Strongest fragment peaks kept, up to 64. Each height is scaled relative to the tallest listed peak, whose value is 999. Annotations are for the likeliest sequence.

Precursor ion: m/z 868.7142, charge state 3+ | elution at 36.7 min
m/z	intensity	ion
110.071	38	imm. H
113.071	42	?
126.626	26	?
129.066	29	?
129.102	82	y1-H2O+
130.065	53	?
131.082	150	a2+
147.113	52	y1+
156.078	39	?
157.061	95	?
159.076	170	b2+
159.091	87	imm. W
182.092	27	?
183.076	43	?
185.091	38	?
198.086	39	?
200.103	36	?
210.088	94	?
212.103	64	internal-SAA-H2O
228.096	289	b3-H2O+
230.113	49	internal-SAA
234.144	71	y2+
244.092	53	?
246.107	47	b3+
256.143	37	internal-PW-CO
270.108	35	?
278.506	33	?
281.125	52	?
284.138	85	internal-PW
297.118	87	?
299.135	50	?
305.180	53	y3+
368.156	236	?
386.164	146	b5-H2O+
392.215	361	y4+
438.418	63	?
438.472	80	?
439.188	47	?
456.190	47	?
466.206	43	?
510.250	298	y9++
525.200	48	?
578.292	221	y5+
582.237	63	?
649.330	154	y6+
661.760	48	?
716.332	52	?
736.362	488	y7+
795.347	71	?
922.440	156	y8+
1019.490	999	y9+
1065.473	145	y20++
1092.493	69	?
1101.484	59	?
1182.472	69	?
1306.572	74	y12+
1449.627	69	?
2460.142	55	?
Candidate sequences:
- ASSSAASNNHQVGSGN[+0.9840]DPWSAWSASK: 30%
- ASSSAASN[+0.9840]NHQVGSGNDPWSAWSASK: 25%
- ASSSAASNN[+0.9840]HQVGSGNDPWSAWSASK: 25%
- ASSSAASNNHQ[+0.9840]VGSGNDPWSAWSASK: 15%
These differ only in where the modification sits.
From protein: Sorting nexin-9 (SNX9, Q9Y5X1); Neutral mass: 2603.121 Da

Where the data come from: Species of origin: Homo sapiens. These are HCD spectra.